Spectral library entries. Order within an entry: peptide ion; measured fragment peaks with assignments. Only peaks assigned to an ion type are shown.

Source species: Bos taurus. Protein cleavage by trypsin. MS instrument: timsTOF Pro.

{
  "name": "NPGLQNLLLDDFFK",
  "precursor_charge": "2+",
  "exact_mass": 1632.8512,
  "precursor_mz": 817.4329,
  "mass": [382.210, 493.236, 607.282, 618.330, 626.837, 720.371, 784.383, 808.930, 897.472, 1010.552, 1078.588, 1124.613, 1519.823, 1633.857],
  "ab": [5.1, 2.8, 2.6, 3.3, 4.3, 4.6, 6.3, 8.9, 4.1, 3.8, 2.6, 5.4, 20.9, 100.0],
  "label": ["b4", "b5-NH3", "b6-NH3", "y10-NH3(2+)", "y10(2+)", "b7-NH3", "y6", "precursor-NH3(2+)", "y7", "y8", "b10", "y9", "y13", "precursor"]
}
Match confidence: almost certain, 99%

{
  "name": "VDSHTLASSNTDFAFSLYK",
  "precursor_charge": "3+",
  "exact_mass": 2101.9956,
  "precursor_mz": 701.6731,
  "mass": [506.738, 510.288, 557.259, 594.296, 594.788, 605.768, 637.802, 638.292, 653.323, 657.360, 688.311, 695.670, 724.361, 728.397, 811.399, 875.465, 897.413, 990.490, 994.464, 1012.458, 1091.535, 1095.500, 1205.576, 1210.526, 1228.542, 1274.606, 1357.589, 1379.655, 1428.619, 1446.657, 1662.726, 1775.838, 2003.943],
  "ab": [16.6, 35.3, 44.3, 7.1, 8.0, 19.5, 8.7, 8.5, 11.7, 58.0, 36.9, 87.0, 28.6, 84.8, 23.4, 100.0, 20.6, 30.5, 24.1, 15.3, 24.3, 29.2, 6.3, 43.2, 89.1, 16.9, 34.6, 24.6, 13.7, 18.5, 10.6, 13.5, 6.2],
  "label": ["b10(2+)", "y4", "b11(2+)", "y10-H2O(2+)", "y10-NH3(2+)", "b12-H2O(2+)", "y11-H2O(2+)", "y11-NH3(2+)", "b6", "y5", "b13(2+)", "precursor-H2O(3+)", "b7", "y6", "b8", "y7", "b17(2+)", "y8", "b10-H2O", "b10", "y9", "b11-H2O", "y10", "b12-H2O", "b12", "y11-H2O", "b13-H2O", "y12", "b14-H2O", "b14", "b16-H2O", "b17-H2O", "y18"]
}
Match confidence: almost certain, 99%

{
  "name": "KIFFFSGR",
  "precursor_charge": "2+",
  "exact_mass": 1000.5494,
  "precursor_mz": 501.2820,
  "mass": [242.187, 466.236, 613.309, 760.377, 873.464],
  "ab": [7.0, 7.8, 15.7, 100.0, 6.0],
  "label": ["b2", "y4", "y5", "y6", "y7"]
}
Match confidence: highly likely, 90%